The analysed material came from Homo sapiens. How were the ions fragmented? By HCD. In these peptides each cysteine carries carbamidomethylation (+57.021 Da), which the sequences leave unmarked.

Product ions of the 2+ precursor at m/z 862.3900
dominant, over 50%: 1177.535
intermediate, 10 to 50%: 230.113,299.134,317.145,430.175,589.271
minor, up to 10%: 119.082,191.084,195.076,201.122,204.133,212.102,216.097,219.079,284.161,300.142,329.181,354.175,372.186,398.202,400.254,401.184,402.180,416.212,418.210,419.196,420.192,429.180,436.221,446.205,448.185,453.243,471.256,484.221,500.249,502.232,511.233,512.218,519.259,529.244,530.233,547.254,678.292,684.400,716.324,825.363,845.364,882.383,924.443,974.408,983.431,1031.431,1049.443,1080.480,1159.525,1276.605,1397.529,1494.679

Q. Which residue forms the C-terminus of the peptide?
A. Residue: lysine (K).

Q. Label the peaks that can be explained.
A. 204.13 = y2; 678.29 = y6; 825.36 = y7; 882.38 = y8; 983.43 = y9; 1080.48 = y10; 1177.54 = y11; 589.27 = y11^2+; 1276.61 = y12; 1494.68 = y14; 230.11 = b2; 317.15 = b3; 448.19 = b4; 547.25 = b5; 1159.53 = y11-H2O; 212.10 = b2-H2O; 299.13 = b3-H2O; 430.18 = b4-H2O; 529.24 = b5-H2O; 530.23 = b5-NH3; 420.19 = a4; 519.26 = a5; 191.08 = int. SM-CO; 216.10 = int. QS; 219.08 = int. SM; 446.21 = int. QSMV; 500.25 = int. PPTGF

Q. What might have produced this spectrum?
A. {"TQSMVPPTGFSEEEGK": "90%"}

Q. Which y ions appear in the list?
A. y2, y6, y7, y8, y9, y10, y11, y12 and y14.

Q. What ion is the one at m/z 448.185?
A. Ion b4 is the peak at m/z 448.185: the first 4 residues (TQSM), charge 1+.

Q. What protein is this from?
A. Brevican core protein (BCAN, Q96GW7), residues 436 to 451.